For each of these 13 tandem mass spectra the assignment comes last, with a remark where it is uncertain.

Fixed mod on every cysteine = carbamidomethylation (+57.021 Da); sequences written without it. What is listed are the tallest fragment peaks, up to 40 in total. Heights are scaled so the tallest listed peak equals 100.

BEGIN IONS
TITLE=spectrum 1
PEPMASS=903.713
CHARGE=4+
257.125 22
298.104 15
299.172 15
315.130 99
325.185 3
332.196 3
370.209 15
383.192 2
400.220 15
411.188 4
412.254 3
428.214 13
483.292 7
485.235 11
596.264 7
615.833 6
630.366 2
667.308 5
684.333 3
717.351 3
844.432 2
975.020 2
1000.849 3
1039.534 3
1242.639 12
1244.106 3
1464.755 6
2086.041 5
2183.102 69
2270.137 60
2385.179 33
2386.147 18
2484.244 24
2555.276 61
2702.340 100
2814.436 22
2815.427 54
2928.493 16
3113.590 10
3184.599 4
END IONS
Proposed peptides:
1) AQDIANAILFAVDSPHYVNVNEIMLRPTSQER, high, 90%
Calculated monoisotopic mass: 3610.8202 Da; Matched intensity: 88%; Order taken from the database: A1-D3, N6-A7, H16-E22, I23-R26, P27-R32
Assigned peaks:
257.125	int ANA
298.104	b3-17
299.172	int IAN
315.130	b3
332.196	int LFA
370.209	int IANA
400.220	a4
411.188	b4-17
412.254	int NAIL
428.214	b4
596.264	b6-17
615.833	y10(2+)
667.308	b7-17
684.333	b7
717.351	y6
1464.755	y25(2+)
2086.041	y17
2183.102	y18
2270.137	y19
2385.179	y20
2484.244	y21
2555.276	y22
2702.340	y23
2815.427	y24
2928.493	y25
3113.590	y27
3184.599	y28

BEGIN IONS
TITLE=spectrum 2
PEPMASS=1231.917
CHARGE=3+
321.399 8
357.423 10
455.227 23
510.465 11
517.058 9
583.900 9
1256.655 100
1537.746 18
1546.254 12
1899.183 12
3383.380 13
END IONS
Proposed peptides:
1) AGATATM(+15.99)PVMDAFWGDRMGQLVDPFGHVWSVATR, low, 55%
Assigned peaks:
455.227	b6-18
1256.655	y11
1537.746	y27(2+)

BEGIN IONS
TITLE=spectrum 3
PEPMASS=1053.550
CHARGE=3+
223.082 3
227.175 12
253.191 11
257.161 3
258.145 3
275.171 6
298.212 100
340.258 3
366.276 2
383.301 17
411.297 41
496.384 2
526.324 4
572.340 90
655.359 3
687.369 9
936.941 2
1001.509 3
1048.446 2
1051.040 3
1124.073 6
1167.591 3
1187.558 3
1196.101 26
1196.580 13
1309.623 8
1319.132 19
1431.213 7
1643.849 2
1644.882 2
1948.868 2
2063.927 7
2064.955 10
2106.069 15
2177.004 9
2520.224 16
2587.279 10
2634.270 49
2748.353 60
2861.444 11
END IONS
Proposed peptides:
1) IALLLDEGSFVEIDKYVTHRGDDPTVQK, high, 90%
Calculated monoisotopic mass: 3157.6295 Da; Matched intensity: 71%; Order taken from the database: I1-L3, L5-D6, F10-D14, K15-D22, P24-V26, Q27-K28
Assigned peaks:
227.175	int LL
257.161	y2-18
258.145	y2-17
275.171	y2
298.212	b3
340.258	int LLL
383.301	a4
411.297	b4
572.340	y5
687.369	y6
1124.073	y19(2+)
1167.591	y20(2+)
1196.101	y21(2+)
1309.623	y23-17(2+)
1431.213	y25(2+)
1643.849	y14
2520.224	y22
2748.353	y24
2861.444	y25

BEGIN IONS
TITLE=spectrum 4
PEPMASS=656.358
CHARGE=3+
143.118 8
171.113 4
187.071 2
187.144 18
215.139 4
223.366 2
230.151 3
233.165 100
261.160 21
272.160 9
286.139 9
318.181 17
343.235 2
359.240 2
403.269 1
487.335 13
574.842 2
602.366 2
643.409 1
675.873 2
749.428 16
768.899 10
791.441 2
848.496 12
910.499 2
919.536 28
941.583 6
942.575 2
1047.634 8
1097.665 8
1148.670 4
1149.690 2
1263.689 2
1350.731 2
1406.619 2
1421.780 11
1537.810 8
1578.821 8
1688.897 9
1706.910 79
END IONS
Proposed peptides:
1) FIGLDASDTKAVFDALRK, very high, 99%
Calculated monoisotopic mass: 1966.0524 Da; Matched intensity: 83%; Order taken from the database: A15-K18
Assigned peaks:
143.118	int IG-28
171.113	int IG
187.071	int DA
230.151	int TK
233.165	a2
261.160	b2
286.139	int GLD
318.181	b3
487.335	y4
574.842	y10(2+)
602.366	y5
675.873	y12(2+)
749.428	y6
768.899	y14(2+)
848.496	y7
910.499	y17(2+)
919.536	y8
1047.634	y9
1148.670	y10
1263.689	y11
1350.731	y12
1421.780	y13
1688.897	y16-18
1706.910	y16

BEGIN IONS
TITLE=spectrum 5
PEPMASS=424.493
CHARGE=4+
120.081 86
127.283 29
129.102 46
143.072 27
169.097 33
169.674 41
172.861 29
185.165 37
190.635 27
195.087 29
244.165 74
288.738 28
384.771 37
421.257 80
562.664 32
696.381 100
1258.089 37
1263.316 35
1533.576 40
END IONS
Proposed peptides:
1) HGILFQHPLIHSAPK, high, 90%
Calculated monoisotopic mass: 1693.9416 Da; Matched intensity: 53%; Order taken from the database: H1-G2, F5-Q6, H7-A13, P14-K15
Assigned peaks:
120.081	imm(F)
129.102	y1-18
169.097	int AP
195.087	b2
244.165	y2
421.257	b4
696.381	b6

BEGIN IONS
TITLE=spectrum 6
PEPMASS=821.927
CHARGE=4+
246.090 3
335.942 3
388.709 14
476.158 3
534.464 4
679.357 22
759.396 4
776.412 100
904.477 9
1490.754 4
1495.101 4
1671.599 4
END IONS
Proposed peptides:
1) MNTALVHFALDYLTEKGYTLVQPPYMIR, low, 60%
Assigned peaks:
246.090	b2
388.709	y6(2+)
679.357	y5
776.412	y6
904.477	y7

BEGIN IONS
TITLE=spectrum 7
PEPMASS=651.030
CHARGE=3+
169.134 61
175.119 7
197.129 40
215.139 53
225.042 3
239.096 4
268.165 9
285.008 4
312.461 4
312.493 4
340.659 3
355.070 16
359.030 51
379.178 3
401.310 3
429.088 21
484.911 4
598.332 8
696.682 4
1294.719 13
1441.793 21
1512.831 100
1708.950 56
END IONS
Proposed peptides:
1) EIPVAFVLGEHDISRLR, high, 90%
Calculated monoisotopic mass: 1950.0687 Da; Matched intensity: 75%; Order taken from the database: E1-I2, P3-V4, L8-L16
Assigned peaks:
169.134	int PV-28
175.119	y1
197.129	int PV
215.139	a2
268.165	int PVA
598.332	y10(2+)
1294.719	y11
1441.793	y12
1512.831	y13
1708.950	y15

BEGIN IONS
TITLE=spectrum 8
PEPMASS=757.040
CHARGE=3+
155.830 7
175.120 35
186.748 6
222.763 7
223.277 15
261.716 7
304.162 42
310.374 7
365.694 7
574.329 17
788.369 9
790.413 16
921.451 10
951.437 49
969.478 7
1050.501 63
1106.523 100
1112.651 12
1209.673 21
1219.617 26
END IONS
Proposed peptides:
1) M(+15.99)IQRENYVIGGAMTDVKGDR, high, 90%
Calculated monoisotopic mass: 2268.0991 Da; Matched intensity: 70%; Order taken from the database: M1-N6, G10-A12, T14-D15, V16-D19
Assigned peaks:
175.120	y1
574.329	y5
788.369	b6
790.413	y7
921.451	y8
951.437	b7
1050.501	b8
1106.523	y11
1219.617	y12

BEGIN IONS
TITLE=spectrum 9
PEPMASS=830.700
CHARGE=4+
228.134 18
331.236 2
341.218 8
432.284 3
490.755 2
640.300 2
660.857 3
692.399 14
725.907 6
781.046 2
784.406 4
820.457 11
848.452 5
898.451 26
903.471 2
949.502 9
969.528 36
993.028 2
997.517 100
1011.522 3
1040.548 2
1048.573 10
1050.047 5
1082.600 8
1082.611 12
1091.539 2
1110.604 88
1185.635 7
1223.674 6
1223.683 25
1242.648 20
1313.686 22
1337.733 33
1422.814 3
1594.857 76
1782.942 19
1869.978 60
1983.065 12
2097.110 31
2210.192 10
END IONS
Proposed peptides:
1) KNRGDGGVGGVIINISSTPAIAGHVEGAPYTLAK, very high, 99%
Calculated monoisotopic mass: 3318.7684 Da; Matched intensity: 95%; Order taken from the database: K1-V8, P19-I21, G27-A28, P29-Y30, L32-K34
Assigned peaks:
228.134	int IN
331.236	y3
341.218	int IIN
432.284	y4
490.755	b11-17(2+)
660.857	b14-17(2+)
692.399	y6
725.907	b15(2+)
784.406	b8
820.457	y8
848.452	y17(2+)
898.451	b10
903.471	b19-17(2+)
949.502	y9
969.528	a11
997.517	b11
1040.548	y21-17(2+)
1048.573	y10
1082.611	a12
1110.604	b12
1185.635	y11
1223.683	b13
1242.648	y12
1313.686	y13
1337.733	b14
1594.857	y16
1782.942	y18
1869.978	y19
1983.065	y20
2097.110	y21
2210.192	y22

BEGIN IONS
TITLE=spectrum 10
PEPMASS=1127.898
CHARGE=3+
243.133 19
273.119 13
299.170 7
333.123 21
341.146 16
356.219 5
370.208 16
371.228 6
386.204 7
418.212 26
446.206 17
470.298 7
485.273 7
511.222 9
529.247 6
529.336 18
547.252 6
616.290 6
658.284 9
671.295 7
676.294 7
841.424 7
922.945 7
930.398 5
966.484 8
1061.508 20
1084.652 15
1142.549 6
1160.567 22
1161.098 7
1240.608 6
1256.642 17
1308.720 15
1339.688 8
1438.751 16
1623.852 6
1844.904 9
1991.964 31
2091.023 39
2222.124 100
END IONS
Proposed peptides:
1) SGMGLTESGQIVPDQSTAAIVVHHPQAEYFVL, high, 90%
Calculated monoisotopic mass: 3380.6711 Da; Matched intensity: 59%; Order taken from the database: S1-G4, S8-I11, P13-I20, P25-L32
Assigned peaks:
273.119	int SGQ
299.170	int GQI
333.123	b4
341.146	int PDQ
386.204	int SGQI
418.212	a5
446.206	b5
511.222	int AEYF
529.247	b6-18
547.252	b6
658.284	b7-18
676.294	b7
930.398	b10-18
966.484	y8
1061.508	b11
1142.549	b12-18
1160.567	b12
1161.098	y21(2+)
1240.608	y10
1339.688	y11
1438.751	y12
2222.124	y20

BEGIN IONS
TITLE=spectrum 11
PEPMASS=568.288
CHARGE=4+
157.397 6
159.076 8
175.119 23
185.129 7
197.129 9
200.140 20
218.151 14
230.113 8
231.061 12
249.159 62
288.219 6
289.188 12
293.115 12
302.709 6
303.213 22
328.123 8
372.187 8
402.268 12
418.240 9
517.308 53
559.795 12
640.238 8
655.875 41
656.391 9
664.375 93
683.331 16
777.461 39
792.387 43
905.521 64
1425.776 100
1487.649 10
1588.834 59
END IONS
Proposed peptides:
1) GSNIKYEIDDETGALFVDRK, high, 90%
Calculated monoisotopic mass: 2269.1226 Da; Matched intensity: 50%; Order taken from the database: G1-I4, K5-E7, D9-T12, G13-A14, R19-K20
Assigned peaks:
159.076	int TG
185.129	int AL
230.113	int TGA
231.061	int DD
293.115	int YE
303.213	y2
372.187	b4
418.240	y3
517.308	y4
559.795	y10-17(2+)
664.375	y5
683.331	y12(2+)
777.461	y6
792.387	b7
905.521	y8

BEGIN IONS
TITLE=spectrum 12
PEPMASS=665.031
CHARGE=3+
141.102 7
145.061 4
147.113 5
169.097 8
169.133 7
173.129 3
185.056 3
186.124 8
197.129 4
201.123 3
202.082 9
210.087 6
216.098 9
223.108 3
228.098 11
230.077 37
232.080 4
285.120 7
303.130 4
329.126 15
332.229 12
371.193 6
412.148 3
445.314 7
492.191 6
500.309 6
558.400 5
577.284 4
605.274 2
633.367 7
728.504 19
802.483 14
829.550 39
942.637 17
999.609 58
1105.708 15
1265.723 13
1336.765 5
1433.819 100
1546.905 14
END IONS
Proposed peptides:
1) GSTNSLPACYLTGLLLGKK, very high, 99%
Calculated monoisotopic mass: 1992.0714 Da; Matched intensity: 70%; Order taken from the database: G1-S2, T3-S5, G13-L14, G17-K18
Assigned peaks:
141.102	int PA-28
145.061	b2
147.113	y1
169.097	int PA
173.129	int SL-28
186.124	int GK
201.123	int SL
202.082	int NS
216.098	int TN
228.098	b3-18
285.120	int STN-18
303.130	int STN
329.126	int PAC
332.229	y3
445.314	y4
492.191	int PACY
558.400	y5
605.274	int PACYL
633.367	y11(2+)
728.504	y7
829.550	y8
942.637	y9
1105.708	y10
1265.723	y11
1336.765	y12
1433.819	y13
1546.905	y14

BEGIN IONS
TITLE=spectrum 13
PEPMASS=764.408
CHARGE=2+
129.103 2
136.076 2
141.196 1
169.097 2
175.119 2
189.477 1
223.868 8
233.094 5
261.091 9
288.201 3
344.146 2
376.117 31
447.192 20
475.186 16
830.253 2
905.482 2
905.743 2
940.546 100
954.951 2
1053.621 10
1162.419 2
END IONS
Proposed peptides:
1) MEDVIPALIEELR, very high, 99%
Calculated monoisotopic mass: 1526.8014 Da; Matched intensity: 90%; Order taken from the database: M1-E2, P6-E11
Assigned peaks:
169.097	int PA
175.119	y1
233.094	a2
261.091	b2
288.201	y2
344.146	int EDV
376.117	b3
447.192	a4
475.186	b4
940.546	y8
1053.621	y9

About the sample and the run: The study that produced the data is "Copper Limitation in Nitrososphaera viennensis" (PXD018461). Origin (species): Nitrososphaera viennensis EN76. Protein cleavage by trypsin. Analysis was carried out on Q Exactive Plus. Processing: isotope clusters collapsed and converted to charge 1; other peaks left as measured.